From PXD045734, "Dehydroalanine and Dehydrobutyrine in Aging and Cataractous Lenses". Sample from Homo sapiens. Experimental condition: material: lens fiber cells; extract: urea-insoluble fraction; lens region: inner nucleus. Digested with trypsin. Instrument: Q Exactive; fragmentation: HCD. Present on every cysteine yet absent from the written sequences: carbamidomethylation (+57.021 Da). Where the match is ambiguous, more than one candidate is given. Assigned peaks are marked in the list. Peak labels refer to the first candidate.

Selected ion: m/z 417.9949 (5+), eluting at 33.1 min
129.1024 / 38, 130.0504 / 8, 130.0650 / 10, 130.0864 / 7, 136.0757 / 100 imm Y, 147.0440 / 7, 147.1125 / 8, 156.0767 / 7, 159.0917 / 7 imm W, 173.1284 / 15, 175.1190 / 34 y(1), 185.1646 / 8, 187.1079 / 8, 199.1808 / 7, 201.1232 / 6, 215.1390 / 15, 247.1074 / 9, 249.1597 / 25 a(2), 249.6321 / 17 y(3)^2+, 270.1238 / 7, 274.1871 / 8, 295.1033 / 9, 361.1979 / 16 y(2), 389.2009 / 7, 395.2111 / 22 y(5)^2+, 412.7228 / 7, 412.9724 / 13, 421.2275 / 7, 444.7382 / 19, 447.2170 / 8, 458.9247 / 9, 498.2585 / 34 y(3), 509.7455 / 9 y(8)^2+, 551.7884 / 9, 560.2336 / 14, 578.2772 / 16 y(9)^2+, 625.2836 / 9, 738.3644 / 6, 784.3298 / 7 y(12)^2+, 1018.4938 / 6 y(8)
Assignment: YILECDHHGGDYKHWR
Match confidence: 90%
Could also be: none in contention
Modified residues: only the fixed ones; Molecular formula: C93H128N28O26S; Monoisotopic mass: 2084.9275 Da; Error: +5.1 ppm; Intensity explained: 51%; From protein: Beta-crystallin A3 (CRYBA1, P05813); Protein's organism: Homo sapiens; Order not shown by the fragments: Y1-E4, C5-H7, G9-D11, Y12-K13